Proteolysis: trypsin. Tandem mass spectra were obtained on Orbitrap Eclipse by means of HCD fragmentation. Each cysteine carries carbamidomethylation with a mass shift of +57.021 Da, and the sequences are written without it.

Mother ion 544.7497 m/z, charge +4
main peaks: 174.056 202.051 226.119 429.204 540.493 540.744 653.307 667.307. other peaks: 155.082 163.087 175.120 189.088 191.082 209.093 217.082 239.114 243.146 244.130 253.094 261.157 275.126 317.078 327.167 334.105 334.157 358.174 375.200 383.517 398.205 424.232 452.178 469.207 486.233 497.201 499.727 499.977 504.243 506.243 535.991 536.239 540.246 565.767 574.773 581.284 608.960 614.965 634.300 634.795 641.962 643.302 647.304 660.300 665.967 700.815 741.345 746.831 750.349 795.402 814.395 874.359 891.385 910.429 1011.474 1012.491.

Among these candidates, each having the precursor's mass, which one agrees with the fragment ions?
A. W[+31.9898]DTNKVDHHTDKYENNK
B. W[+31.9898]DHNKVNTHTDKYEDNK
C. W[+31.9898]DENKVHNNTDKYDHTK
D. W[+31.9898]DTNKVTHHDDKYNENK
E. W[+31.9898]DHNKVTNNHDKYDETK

Answer: A
Looking at matched b and y ions, we get 22 for A, 4 for B, 4 for C, 14 for D and 3 for E.

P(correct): 90%
Ion assignments:
  261.16 y2 +NK
  375.20 y3 +N
  504.24 y4 +E
  667.31 y5 +Y
  334.16 y5++
  795.40 y6 +K
  398.21 y6++
  910.43 y7 +D
  1011.47 y8 +T
  506.24 y8++
  574.77 y9++ +H
  383.52 y9+++
  643.30 y10++ +H
  429.20 y10+++
  700.82 y11++ +D
  750.35 y12++ +V
  814.40 y13++ +K
  581.28 y14+++ +N
  614.97 y15+++ +T
  653.31 y16+++ +D
  334.11 b2 +W[+31.9898]D
  891.39 b7
  243.15 y2-H2O
  244.13 y2-NH3
  358.17 y3-NH3
  486.23 y4-H2O
  565.77 y9-H2O++
  634.30 y10-H2O++
  741.35 y12-H2O++
  874.36 b7-NH3
  746.83 b12-NH3++
  191.08 a1
  540.25 precursor-H2O++++
  540.49 precursor-NH3++++
  189.09 internal DT-CO
  217.08 internal DT
  239.11 internal HT
  253.09 internal DH
  275.13 internal HH
  536.24 internal DKYE
  540.74 precursor-NH3++++ isotope